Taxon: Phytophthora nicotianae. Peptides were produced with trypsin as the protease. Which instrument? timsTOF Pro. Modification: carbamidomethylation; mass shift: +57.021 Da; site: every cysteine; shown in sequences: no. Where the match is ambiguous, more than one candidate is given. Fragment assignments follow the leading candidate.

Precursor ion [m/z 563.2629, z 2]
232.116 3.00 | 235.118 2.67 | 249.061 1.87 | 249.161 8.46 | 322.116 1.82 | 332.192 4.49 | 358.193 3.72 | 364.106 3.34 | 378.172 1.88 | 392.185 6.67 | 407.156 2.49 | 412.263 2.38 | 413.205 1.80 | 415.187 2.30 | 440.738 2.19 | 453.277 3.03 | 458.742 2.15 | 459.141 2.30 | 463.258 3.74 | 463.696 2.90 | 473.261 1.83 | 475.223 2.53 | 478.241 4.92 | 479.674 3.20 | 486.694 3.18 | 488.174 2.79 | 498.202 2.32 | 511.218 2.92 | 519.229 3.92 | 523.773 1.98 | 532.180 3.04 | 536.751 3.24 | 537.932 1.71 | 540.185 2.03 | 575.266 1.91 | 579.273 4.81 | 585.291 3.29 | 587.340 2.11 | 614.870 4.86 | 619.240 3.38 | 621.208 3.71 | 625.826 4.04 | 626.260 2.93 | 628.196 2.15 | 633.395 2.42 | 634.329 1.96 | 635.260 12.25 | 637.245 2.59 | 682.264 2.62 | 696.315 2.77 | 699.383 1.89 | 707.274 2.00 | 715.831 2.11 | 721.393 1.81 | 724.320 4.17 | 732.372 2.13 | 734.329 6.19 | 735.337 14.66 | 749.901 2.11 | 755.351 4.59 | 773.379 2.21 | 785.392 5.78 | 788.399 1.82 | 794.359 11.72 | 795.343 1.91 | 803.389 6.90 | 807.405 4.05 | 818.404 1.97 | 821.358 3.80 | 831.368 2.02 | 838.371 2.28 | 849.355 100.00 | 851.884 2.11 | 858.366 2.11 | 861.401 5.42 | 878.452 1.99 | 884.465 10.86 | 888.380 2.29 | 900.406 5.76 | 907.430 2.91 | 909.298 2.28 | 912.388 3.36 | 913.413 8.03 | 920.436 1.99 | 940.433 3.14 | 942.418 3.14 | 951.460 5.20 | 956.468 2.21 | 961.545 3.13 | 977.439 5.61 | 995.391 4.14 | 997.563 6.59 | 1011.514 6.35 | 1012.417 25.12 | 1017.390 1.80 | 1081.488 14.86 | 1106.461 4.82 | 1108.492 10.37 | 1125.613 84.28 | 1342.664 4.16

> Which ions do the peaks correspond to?
a2+ = 249.161; b3+ = 392.185; y4+ = 475.223; y8-NH3++ = 498.202; y5+ = 635.260; y6+ = 734.329; y7+ = 849.355; y8-NH3+ = 995.391; y8+ = 1012.417

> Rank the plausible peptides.
1. LYDVCEGNR: strong, 90%

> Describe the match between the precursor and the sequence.
Compared with the calculated m/z (563.2533), the error amounts to +17.0 ppm.

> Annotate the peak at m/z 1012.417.
You are looking at y8+ at m/z 1012.417, which corresponds to the last 8 residues (YDVCEGNR), charge 1+.